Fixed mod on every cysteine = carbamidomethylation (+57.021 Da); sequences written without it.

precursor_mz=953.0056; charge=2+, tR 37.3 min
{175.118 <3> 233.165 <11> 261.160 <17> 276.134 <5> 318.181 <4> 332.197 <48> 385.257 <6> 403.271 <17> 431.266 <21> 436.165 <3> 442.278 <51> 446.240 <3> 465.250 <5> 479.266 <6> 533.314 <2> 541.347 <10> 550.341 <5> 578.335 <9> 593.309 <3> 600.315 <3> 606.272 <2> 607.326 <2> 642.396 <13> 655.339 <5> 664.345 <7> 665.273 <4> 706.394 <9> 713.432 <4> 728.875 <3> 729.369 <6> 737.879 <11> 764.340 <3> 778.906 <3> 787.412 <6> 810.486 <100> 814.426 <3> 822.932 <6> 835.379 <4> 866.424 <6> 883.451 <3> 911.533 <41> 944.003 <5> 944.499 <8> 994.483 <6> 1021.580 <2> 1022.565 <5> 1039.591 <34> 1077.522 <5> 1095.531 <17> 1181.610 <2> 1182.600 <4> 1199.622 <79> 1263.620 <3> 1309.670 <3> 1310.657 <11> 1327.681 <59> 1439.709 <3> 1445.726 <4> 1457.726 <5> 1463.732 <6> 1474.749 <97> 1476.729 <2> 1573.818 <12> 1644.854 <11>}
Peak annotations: [(175.118, "y1"), (233.165, "a2"), (261.160, "b2"), (276.134, "FQ internal"), (318.181, "AVF internal"), (332.197, "b3"), (385.257, "y3"), (403.271, "a4"), (431.266, "b4"), (436.165, "FQC internal"), (442.278, "y4"), (446.240, "AVFQ internal"), (541.347, "y5"), (550.341, "a5"), (578.335, "b5"), (600.315, "y11++"), (642.396, "y6"), (655.339, "y12-H2O++"), (664.345, "y12++"), (706.394, "b6"), (713.432, "y7"), (728.875, "y13-H2O++"), (729.369, "y13-NH3++"), (737.879, "y13++"), (778.906, "y14-NH3++"), (787.412, "y14++"), (810.486, "y8"), (814.426, "y15-NH3++"), (822.932, "y15++"), (866.424, "b7"), (911.533, "y9"), (944.003, "precursor-H2O++"), (944.499, "precursor-NH3++"), (994.483, "b8"), (1021.580, "y10-H2O"), (1022.565, "y10-NH3"), (1039.591, "y10"), (1077.522, "b9-H2O"), (1095.531, "b9"), (1181.610, "y11-H2O"), (1182.600, "y11-NH3"), (1199.622, "y11"), (1263.620, "b11"), (1309.670, "y12-H2O"), (1310.657, "y12-NH3"), (1327.681, "y12"), (1445.726, "b13-H2O"), (1457.726, "y13-NH3"), (1463.732, "b13"), (1474.749, "y13"), (1573.818, "y14"), (1644.854, "y15")]
Best match: FIAVFQCQTPATVGPIR (near certain, 99%)
PTMs: only the fixed ones
Theoretical neutral mass: 1903.9978 Da
Share of listed intensity explained: 95%
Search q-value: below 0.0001
Protein's organism: Ferrimicrobium acidiphilum
Precursor neutral mass: 1903.997 Da
Order taken from the database: F1-I2, P15-I16

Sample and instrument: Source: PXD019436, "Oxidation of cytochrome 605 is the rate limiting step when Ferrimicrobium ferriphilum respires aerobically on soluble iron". Organism: Ferrimicrobium acidiphilum DSM 19497. Sample details: strain: DSM 19497; material: cells. The enzyme used for digestion was trypsin. Fragmentation was carried out by HCD, with Orbitrap Fusion as the instrument.